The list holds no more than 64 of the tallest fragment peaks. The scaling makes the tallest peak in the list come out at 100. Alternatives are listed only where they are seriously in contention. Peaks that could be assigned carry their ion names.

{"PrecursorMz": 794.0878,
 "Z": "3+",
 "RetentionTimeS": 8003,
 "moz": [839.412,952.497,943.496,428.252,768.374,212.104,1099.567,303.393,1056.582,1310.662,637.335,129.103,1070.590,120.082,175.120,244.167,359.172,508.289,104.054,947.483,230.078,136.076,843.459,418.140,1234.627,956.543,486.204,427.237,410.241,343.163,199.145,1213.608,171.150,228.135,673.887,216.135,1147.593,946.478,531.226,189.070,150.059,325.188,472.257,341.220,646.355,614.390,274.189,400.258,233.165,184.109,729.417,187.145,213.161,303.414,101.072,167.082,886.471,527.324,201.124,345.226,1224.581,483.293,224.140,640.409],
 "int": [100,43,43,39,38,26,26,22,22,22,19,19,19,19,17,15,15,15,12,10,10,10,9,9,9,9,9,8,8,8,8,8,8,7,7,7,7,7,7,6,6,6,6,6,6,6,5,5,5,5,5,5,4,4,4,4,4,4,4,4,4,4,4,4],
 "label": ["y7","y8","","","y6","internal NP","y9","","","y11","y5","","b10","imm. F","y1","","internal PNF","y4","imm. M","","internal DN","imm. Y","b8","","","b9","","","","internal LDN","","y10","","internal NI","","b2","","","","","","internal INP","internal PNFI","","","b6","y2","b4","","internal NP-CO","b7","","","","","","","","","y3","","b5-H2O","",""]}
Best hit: SKALTLDNINPNFIAMEYAVR
Probability: 99%
Modifications: none
Chemical formula: C106H170N28O32S
Monoisotopic mass: 2379.2257 Da
Precursor mass error: +6.7 ppm
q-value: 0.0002
Source protein: alanine transaminase (Alat, Q9VYD9)
Measured neutral mass: 2379.242 Da
Residues the ladder does not order: S1-K2, A3-L4, T5-L6

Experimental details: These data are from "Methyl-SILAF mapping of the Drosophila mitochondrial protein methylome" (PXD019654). Species of origin: Drosophila melanogaster. Proteins were subjected to digestion with trypsin. The method of fragmentation was HCD.